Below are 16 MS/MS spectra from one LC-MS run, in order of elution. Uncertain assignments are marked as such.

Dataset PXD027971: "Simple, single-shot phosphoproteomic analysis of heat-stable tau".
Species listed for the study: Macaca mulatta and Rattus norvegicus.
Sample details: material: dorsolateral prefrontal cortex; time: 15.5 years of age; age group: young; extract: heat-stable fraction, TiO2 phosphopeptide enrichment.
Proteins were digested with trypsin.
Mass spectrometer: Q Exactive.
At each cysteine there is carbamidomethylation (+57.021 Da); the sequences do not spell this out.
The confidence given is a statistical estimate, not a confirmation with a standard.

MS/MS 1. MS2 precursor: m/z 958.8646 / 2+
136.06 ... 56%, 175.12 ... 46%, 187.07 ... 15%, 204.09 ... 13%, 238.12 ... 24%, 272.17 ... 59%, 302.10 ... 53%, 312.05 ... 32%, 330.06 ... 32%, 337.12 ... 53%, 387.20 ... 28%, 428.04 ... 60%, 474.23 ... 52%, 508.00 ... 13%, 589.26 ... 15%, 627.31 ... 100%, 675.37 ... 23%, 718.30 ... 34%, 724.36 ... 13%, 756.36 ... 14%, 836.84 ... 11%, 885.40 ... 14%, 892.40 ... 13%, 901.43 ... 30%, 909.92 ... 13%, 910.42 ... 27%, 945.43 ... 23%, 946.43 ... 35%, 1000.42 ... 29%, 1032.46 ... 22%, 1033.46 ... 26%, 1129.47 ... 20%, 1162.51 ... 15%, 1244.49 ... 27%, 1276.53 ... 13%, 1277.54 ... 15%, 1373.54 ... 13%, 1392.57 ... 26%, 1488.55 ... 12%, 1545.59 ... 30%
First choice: GATS(+79.97)QDDESGGIEDSPDR selected as M+1 (prob. 70%); GAT(+79.97)SQDDESGGIEDSPDR selected as M+1 (prob. 20%)
Same sequence; the site is what is uncertain.
What each peak is (first sequence):
- y4, 474.23
- y1, 175.12
- y6, 718.30
- y3, 387.20
- y10 isotope, 1033.46
- y9, 945.43
- y10, 1032.46
- y12 isotope, 1277.54
- y5, 589.26
- y12, 1276.53
- y13-H2O, 1373.54

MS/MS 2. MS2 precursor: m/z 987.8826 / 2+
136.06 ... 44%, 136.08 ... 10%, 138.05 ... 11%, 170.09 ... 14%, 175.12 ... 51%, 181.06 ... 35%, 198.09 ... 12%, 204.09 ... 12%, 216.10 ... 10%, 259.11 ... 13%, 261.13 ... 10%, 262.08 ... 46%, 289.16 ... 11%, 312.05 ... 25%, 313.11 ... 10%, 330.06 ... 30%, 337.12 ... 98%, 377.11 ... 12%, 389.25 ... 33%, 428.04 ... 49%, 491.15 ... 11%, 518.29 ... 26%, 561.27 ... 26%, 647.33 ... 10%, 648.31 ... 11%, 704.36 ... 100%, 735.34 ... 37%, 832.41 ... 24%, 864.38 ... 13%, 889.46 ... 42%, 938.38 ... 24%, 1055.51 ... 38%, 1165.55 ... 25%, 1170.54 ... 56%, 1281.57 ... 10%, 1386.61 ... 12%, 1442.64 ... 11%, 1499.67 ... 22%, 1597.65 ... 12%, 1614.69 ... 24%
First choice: NM(+15.99)DGGSQDS(+79.97)PGQGEETLR selected as M+1 (prob. 99%)
What each peak is:
- y6, 704.36
- y11-H3PO4, 1170.54
- y1, 175.12
- b2, 262.08
- y10-H3PO4, 1055.51
- y3, 389.25
- y4, 518.29
- y7, 832.41
- y16-H3PO4, 1614.69
- y15-H3PO4, 1499.67
- b3, 377.11
- y15, 1597.65
- b2-CH4SO, 198.09
- y14-H3PO4, 1442.64
- b5, 491.15
- internal SQ, 216.10
- y5, 647.33
- b3-CH4SO, 313.11

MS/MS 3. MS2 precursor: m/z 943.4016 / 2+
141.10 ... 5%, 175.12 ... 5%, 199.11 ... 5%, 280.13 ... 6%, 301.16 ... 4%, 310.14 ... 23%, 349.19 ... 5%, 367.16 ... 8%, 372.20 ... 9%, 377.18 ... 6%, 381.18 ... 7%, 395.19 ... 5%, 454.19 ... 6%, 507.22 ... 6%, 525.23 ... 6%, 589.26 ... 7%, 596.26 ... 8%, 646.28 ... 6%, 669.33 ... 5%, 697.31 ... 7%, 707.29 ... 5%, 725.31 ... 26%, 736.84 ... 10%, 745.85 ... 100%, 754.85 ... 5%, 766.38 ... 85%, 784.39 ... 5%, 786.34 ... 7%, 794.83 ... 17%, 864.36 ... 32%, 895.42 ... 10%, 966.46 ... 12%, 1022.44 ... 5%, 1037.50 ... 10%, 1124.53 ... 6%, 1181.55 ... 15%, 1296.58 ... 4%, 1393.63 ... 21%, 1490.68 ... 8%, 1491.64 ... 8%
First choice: EPAPPN(+0.98)GSAAEPPAEAGS(+79.97)R (prob. 90%)
What each peak is:
- y16-H3PO4++, 745.85
- y8-H3PO4, 766.38
- y8, 864.36
- internal PPN(+0.98), 310.14
- y15-H3PO4, 1393.63
- y16++, 794.83
- y13-H3PO4, 1181.55
- y10-H3PO4, 966.46
- y9-H3PO4, 895.42
- y11-H3PO4, 1037.50
- y4-H3PO4, 372.20
- internal PPN(+0.98)G, 367.16
- y16-H3PO4, 1490.68
- internal APPN(+0.98), 381.18
- b6-H2O, 589.26
- y15-H3PO4++, 697.31
- internal PPN(+0.98)GS, 454.19
- internal PPN(+0.98)GSA, 525.23
- y12-H3PO4, 1124.53
- b4-H2O, 377.18
- b7-H2O, 646.28
- b3-H2O, 280.13
- y1, 175.12
- y7-H3PO4, 669.33
- b4, 395.19
- a2, 199.11
- b11, 1022.44
- y3-H3PO4, 301.16
- y14-H3PO4, 1296.58

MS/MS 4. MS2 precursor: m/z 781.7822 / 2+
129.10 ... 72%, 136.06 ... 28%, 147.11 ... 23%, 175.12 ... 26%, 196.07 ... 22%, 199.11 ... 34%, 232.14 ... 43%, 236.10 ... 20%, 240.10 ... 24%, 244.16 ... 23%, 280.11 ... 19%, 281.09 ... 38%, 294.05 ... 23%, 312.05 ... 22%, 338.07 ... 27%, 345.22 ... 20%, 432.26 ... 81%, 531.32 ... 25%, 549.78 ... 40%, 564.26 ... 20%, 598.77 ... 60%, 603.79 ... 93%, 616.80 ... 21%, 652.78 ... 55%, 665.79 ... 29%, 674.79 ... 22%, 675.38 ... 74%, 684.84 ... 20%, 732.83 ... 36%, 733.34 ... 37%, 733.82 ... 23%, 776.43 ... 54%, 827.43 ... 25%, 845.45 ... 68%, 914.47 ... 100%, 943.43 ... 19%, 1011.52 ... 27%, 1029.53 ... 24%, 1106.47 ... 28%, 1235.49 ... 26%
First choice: TS(+79.97)S(+79.97)PSS(+79.97)TGSVSLGR (prob. 70%); T(+79.97)SS(+79.97)PSS(+79.97)TGSVSLGR (prob. 25%)
Same sequence; the site is what is uncertain.
What each peak is (first sequence):
- y4, 432.26
- y7, 675.38
- y9-H3PO4, 845.45
- y12-H3PO4++, 598.77
- y8, 776.43
- y2, 232.14
- b3-H3PO4, 338.07
- y1, 175.12
- y5, 531.32
- y11-H3PO4, 1029.53
- y11++, 564.26
- y3, 345.22
- y9, 943.43

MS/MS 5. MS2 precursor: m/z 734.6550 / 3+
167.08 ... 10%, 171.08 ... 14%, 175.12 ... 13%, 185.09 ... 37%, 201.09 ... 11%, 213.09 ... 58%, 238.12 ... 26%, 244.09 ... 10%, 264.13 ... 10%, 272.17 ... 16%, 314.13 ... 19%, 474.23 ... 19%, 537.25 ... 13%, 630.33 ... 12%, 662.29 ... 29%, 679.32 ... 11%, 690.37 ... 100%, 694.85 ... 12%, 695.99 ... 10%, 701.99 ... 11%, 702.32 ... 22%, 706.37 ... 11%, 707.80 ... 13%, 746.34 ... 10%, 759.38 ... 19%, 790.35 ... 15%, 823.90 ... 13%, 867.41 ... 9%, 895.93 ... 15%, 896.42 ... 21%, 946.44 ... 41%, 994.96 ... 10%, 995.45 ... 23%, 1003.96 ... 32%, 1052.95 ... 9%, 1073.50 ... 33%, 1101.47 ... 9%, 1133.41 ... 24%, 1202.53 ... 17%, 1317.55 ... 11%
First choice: PDTGSEEEGS(+79.97)SRLSPPHSPR (prob. 35%); PDTGSEEEGSS(+79.97)RLSPPHSPR (prob. 30%); PDTGSEEEGSSRLS(+79.97)PPHSPR (prob. 30%)
Same sequence; the site is what is uncertain.
What each peak is (first sequence):
- y6, 690.37
- b2, 213.09
- y18-H3PO4++, 946.44
- a2, 185.09
- y19-H3PO4++, 1003.96
- y18++, 995.45
- parent-H3PO4+++ isotope, 702.32
- y17-H3PO4++ isotope, 896.42
- b3, 314.13
- y7-H2O, 759.38
- y2, 272.17
- y17-H3PO4++, 895.93
- y1, 175.12
- b14-H3PO4++, 707.80
- y15-H3PO4++, 823.90
- y12-H3PO4++, 630.33
- y13-H3PO4++, 694.85
- parent-H3PO4+++, 701.99
- y12++, 679.32
- y16-H3PO4++, 867.41
- parent++, 1101.47
- y19++, 1052.95

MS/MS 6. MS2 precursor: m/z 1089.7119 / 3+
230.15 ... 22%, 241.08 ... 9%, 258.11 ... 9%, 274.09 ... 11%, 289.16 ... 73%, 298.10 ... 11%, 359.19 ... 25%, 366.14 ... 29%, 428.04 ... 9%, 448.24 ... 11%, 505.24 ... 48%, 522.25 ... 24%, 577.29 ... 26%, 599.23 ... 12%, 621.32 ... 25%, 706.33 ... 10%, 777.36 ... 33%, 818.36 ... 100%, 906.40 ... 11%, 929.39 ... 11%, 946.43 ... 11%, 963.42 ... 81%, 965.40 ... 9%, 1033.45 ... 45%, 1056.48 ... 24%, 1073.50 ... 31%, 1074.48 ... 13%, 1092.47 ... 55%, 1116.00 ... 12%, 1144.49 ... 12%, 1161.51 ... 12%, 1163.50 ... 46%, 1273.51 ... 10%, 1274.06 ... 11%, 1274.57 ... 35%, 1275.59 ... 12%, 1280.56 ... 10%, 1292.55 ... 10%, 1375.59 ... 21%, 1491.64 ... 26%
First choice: EGS(+79.97)S(+79.97)EKEEGEQEEGET(+79.97)EAEGEAEETEAK (prob. 70%)
What each peak is:
- y9, 963.42
- y10, 1092.47
- y11, 1163.50
- y7, 777.36
- y5, 577.29
- y13-H3PO4, 1375.59
- y10-H2O, 1074.48
- y4, 448.24
- y8, 906.40
- y12, 1292.55
- y6, 706.33
- internal AEG, 258.11

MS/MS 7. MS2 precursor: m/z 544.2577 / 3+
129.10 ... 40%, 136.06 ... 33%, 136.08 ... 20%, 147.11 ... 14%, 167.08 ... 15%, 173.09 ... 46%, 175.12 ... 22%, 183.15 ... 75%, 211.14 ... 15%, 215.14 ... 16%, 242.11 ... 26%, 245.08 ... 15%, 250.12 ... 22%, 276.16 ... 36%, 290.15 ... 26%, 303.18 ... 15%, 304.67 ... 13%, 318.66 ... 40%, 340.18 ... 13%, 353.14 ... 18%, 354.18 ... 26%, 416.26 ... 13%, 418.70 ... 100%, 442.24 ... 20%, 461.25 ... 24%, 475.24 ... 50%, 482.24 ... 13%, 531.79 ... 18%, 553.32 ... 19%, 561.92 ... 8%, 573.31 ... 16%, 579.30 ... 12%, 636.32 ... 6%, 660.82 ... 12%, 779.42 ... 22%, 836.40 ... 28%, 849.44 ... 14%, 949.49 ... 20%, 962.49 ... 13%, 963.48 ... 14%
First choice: ARVDHGAEIITQS(+79.97)PG (prob. 75%); ARVDHGAEIIT(+79.97)QSPG (prob. 25%)
Same sequence; the site is what is uncertain.
What each peak is (first sequence):
- b8++, 418.70
- b9++, 475.24
- y2, 173.09
- b6++, 318.66
- b8, 836.40
- b5++, 290.15
- b7++, 354.18
- y3-H3PO4, 242.11
- b4, 442.24
- b9, 949.49
- b10++, 531.79
- b11-H2O++, 573.31
- internal IT, 215.14
- b5, 579.30
- b6, 636.32

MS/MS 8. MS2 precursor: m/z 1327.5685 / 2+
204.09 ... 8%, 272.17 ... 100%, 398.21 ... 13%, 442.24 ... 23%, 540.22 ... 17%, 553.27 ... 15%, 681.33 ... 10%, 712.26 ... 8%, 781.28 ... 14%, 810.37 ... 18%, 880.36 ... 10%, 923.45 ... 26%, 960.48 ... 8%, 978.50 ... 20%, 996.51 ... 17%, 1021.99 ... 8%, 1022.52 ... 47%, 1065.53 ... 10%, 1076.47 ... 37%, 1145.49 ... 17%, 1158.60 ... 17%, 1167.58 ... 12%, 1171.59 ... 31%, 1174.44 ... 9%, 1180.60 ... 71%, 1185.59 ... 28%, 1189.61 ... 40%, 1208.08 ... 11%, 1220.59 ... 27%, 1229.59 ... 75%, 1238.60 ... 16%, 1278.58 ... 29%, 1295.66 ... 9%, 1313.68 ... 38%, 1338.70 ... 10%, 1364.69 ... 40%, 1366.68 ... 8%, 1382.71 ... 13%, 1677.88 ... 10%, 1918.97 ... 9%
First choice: AKTDHGAEIVYKS(+79.97)PVVS(+79.97)GDTS(+79.97)PR (prob. 95%)
What each peak is:
- y2, 272.17
- b10, 1022.52
- b12, 1313.68
- y10-H3PO4, 1076.47
- parent-H3PO4++, 1278.58
- b11, 1185.59
- b9, 923.45
- y4-H3PO4, 442.24
- b8, 810.37
- y4, 540.22
- b5, 553.27
- y7-H3PO4, 781.28
- b13-H3PO4, 1382.71
- b11-H2O, 1167.58
- b7, 681.33
- y8-H3PO4, 880.36
- b16-H3PO4, 1677.88
- y10, 1174.44
- b12-H2O, 1295.66
- y6, 712.26

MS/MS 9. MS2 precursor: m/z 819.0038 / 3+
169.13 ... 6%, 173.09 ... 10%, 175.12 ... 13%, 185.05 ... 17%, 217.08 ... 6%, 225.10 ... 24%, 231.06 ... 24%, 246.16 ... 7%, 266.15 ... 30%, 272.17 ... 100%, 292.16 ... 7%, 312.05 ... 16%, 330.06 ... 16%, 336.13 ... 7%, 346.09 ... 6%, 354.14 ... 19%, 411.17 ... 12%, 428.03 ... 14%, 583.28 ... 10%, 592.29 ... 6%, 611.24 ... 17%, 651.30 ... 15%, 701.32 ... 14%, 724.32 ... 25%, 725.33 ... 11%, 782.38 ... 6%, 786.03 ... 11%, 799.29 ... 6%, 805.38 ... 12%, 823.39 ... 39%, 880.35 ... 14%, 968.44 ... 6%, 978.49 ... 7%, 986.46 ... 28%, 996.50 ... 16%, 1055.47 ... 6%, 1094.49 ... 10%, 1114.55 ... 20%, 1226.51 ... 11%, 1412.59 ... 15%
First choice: TDHGAEIVYKS(+79.97)PVVS(+79.97)GDTS(+79.97)PR (prob. 65%); TDHGAEIVYKS(+79.97)PVVSGDT(+79.97)S(+79.97)PR (prob. 15%)
Same sequence; the site is what is uncertain.
What each peak is (first sequence):
- y2, 272.17
- b8, 823.39
- b9, 986.46
- b7, 724.32
- b10, 1114.55
- b3, 354.14
- b6, 611.24
- y8-H3PO4, 880.35
- y1, 175.12
- b8-H2O, 805.38
- b3-H2O, 336.13
- internal YK, 292.16
- b9-H2O, 968.44
- b11-H3PO4++, 592.29
- b2, 217.08

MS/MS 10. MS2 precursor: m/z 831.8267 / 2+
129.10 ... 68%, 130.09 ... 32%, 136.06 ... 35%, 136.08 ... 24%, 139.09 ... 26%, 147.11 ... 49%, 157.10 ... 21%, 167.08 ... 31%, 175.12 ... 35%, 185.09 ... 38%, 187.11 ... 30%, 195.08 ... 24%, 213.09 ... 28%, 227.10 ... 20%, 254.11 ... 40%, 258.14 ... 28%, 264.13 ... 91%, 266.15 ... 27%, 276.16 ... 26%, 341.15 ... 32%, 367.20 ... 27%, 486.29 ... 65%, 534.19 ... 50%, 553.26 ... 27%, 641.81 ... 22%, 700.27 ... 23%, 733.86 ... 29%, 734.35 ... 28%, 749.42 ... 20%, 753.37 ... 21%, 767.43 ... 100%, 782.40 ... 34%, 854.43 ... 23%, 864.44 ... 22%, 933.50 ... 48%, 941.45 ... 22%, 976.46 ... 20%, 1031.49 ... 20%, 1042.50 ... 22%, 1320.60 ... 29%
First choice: SPS(+79.97)LS(+79.97)PS(+79.97)PPSPIEK (prob. 40%); SPS(+79.97)LS(+79.97)PS(+79.97)PPSPLEK (prob. 40%); S(+79.97)PSLS(+79.97)PS(+79.97)PPSPIEK (prob. 15%)
What each peak is (first sequence):
- y7, 767.43
- y1-H2O, 129.10
- y4, 486.29
- b5-H3PO4, 534.19
- y1, 147.11
- y9-H3PO4, 933.50
- b3-H3PO4, 254.11
- b2, 185.09
- y1-NH3, 130.09
- b2-H2O, 167.08
- y2-H2O, 258.14
- b4-H3PO4, 367.20
- y2, 276.16
- a2, 157.10
- y7-H2O, 749.42
- y9, 1031.49

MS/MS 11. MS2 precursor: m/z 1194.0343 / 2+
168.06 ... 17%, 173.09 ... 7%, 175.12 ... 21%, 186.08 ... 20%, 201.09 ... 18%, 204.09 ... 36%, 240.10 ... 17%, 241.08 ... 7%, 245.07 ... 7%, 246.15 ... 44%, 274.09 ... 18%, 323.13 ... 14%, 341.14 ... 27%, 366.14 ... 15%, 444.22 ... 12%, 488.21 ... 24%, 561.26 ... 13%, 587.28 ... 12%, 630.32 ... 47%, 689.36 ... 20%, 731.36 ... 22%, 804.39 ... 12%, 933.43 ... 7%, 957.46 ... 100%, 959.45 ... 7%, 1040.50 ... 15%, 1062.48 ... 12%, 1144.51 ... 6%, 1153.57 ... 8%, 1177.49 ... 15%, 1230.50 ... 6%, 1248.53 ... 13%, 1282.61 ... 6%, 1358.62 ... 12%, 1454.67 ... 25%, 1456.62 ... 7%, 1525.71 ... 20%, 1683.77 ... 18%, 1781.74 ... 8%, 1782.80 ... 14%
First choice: EQTFVSAAGDELT(+79.97)PETPTQER selected as M+1 (prob. 99%)
What each peak is:
- y8, 957.46
- y5, 630.32
- b3-H2O, 341.14
- y13-H3PO4, 1454.67
- b4-H2O, 488.21
- y6, 731.36
- y1, 175.12
- y14-H3PO4, 1525.71
- y16-H3PO4, 1683.77
- b2-H2O, 240.10
- y9-H3PO4, 1040.50
- b5-H2O, 587.28
- y16, 1781.74
- y10-H3PO4, 1153.57
- b2-NH3, 241.08
- internal DE, 245.07
- y11-H3PO4, 1282.61

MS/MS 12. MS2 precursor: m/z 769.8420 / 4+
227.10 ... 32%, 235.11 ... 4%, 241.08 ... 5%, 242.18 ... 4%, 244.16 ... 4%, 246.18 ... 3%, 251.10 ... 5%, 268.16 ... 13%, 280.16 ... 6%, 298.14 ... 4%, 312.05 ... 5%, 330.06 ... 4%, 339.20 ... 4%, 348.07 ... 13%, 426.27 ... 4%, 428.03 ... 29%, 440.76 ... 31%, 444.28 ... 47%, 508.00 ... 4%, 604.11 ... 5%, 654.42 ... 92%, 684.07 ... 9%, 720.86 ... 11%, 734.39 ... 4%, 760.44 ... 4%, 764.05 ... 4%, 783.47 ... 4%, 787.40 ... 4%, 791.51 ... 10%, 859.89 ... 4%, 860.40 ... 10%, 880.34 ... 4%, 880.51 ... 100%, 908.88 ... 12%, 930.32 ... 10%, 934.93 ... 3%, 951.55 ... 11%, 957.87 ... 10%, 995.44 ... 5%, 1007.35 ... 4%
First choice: AELKKGS(+79.97)S(+79.97)EES(+79.97)LDEDPGLAPEPLPTVK (prob. 60%)
What each peak is:
- y8, 880.51
- y6, 654.42
- y4, 444.28
- internal PE, 227.10
- y8++, 440.76
- internal PGL, 268.16
- y9, 951.55
- b17-H3PO4++, 957.87
- y4-H2O, 426.27
- internal LK, 242.18
- internal APE, 298.14
- internal PGLA, 339.20
- y2, 246.18

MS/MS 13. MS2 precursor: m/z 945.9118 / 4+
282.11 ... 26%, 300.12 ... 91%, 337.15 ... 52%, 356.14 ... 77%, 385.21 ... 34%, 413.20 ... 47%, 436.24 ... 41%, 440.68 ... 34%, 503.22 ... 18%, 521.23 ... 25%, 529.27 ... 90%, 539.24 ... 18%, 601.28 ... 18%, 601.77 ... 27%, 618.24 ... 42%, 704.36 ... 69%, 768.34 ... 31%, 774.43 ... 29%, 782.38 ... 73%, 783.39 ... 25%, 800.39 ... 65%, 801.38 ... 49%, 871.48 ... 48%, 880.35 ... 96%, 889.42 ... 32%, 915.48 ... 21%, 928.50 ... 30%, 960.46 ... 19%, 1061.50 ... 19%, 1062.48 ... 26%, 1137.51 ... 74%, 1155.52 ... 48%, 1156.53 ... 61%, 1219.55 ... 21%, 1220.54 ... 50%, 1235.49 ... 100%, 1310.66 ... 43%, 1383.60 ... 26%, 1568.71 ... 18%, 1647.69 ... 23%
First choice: EPQPSPPAQETGYSTLAQSYPSDLPEEPSS(+79.97)PQER selected as M+1 (prob. 40%); EPQPSPPAQETGYSTLAQSYPSDLPEEPS(+79.97)SPQER selected as M+1 (prob. 10%); EPQPSPPAQ(+0.98)ETGYSTLAQSYPSDLPEEPS(+79.97)SPQER (prob. 5%)
What each peak is (first sequence):
- y10, 1235.49
- y7, 880.35
- internal PSD, 300.12
- y4, 529.27
- internal PEE, 356.14
- y10-H3PO4, 1137.51
- y7-H3PO4, 782.38
- b3-H2O, 337.15
- internal PSDL, 413.20
- y10++, 618.24
- y7++, 440.68
- internal PSD-H2O, 282.11
- b5-H2O, 521.23
- y14, 1647.69
- b12, 1219.55
- b5, 539.24

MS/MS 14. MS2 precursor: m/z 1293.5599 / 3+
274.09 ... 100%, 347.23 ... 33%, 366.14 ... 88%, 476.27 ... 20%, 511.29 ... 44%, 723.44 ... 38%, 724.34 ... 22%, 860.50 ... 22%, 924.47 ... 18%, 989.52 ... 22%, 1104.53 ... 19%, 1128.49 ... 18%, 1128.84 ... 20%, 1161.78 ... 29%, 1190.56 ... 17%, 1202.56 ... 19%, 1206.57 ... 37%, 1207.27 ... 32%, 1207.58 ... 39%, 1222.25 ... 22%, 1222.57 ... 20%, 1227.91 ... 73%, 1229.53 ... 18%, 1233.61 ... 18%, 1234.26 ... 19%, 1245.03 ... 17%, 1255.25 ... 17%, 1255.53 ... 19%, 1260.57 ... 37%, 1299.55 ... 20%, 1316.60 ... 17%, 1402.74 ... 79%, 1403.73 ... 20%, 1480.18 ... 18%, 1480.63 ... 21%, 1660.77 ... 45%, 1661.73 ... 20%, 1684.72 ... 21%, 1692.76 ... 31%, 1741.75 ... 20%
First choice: VAKPDLVHQEAVDKEES(+79.97)YES(+79.97)SGEHESLTM(+15.99)ESLK selected as M+1 (prob. 30%); VAKPDLVHQEAVDKEES(+79.97)YESS(+79.97)GEHESLTM(+15.99)ESLK selected as M+1 (prob. 20%); VAKPDLVHQEAVDKEESYES(+79.97)S(+79.97)GEHESLTM(+15.99)ESLK selected as M+1 (prob. 10%); VAKPDLVHQEAVDKEES(+79.97)Y(+79.97)ESSGEHESLTM(+15.99)ESLK selected as M+1 (prob. 10%)
Same sequence; the site is what is uncertain.
What each peak is (first sequence):
- b13, 1402.74
- b5, 511.29
- b7, 723.44
- parent-H3PO4+++, 1260.57
- y3, 347.23
- b8, 860.50
- y6, 724.34
- y15-H3PO4, 1661.73
- y4, 476.27
- y8, 924.47
- y10, 1190.56

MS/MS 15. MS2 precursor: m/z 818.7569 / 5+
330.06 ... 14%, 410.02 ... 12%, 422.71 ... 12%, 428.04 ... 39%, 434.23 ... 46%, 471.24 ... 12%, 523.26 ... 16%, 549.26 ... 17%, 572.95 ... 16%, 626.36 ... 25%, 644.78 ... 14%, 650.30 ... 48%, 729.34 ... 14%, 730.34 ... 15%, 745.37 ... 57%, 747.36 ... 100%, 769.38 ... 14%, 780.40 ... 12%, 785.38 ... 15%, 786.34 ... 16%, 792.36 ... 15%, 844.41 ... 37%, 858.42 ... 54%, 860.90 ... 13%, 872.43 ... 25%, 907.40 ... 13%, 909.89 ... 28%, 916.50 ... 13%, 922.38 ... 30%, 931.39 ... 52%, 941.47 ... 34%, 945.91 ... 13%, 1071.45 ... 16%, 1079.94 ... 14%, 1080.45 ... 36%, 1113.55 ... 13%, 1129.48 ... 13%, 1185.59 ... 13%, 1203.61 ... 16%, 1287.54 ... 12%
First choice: EETGHLM(+15.99)QAEDTSHHAAPMSVPEPHAATVS(+79.97)PPTDGTTR selected as M+1 (prob. 50%); EETGHLM(+15.99)QAEDTSHHAAPMSVPEPHAAT(+79.97)VSPPTDGTTR selected as M+1 (prob. 10%)
Same sequence; the site is what is uncertain.
What each peak is (first sequence):
- y7, 747.36
- y15-H3PO4++, 745.37
- y17-H3PO4++, 858.42
- b17++, 931.39
- y6, 650.30
- y4, 434.23
- y8, 844.41
- b20-H2O++ isotope, 1080.45
- b17-H2O++, 922.38
- y5, 549.26
- b20-H2O++, 1079.94
- y11-H3PO4, 1113.55
- b21-H2O++, 1129.48
- y17++, 907.40
- y8++, 422.71

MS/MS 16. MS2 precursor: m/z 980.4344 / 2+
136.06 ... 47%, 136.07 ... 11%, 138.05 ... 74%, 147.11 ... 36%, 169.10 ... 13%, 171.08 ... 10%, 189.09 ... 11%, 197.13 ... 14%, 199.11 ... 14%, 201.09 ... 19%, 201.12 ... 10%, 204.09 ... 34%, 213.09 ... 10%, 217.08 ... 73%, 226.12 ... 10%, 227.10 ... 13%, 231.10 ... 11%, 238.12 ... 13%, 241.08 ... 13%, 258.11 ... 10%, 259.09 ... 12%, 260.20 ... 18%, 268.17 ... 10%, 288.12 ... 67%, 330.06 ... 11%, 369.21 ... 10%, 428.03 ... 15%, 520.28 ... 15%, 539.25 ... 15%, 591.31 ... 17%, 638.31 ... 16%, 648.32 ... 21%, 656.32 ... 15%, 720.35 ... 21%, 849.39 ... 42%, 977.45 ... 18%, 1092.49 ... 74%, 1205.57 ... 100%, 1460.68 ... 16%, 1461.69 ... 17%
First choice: SEALS(+79.97)SVLDQEEAMEIK selected as M+1 (prob. 70%); SEALSS(+79.97)VLDQEEAMEIK selected as M+1 (prob. 30%)
Same sequence; the site is what is uncertain.
What each peak is (first sequence):
- y10, 1205.57
- y9, 1092.49
- b2, 217.08
- b3, 288.12
- y7, 849.39
- y1, 147.11
- y6, 720.35
- internal EA, 201.09
- y8, 977.45
- y2, 260.20
- y5, 591.31
- y13-H3PO4 isotope, 1461.69
- y13-H3PO4, 1460.68
- y4, 520.28
- b7-H3PO4, 656.32
- internal EE-H2O, 241.08
- internal EE, 259.09
- internal EE-CO, 231.10
- a2, 189.09
- internal QE, 258.11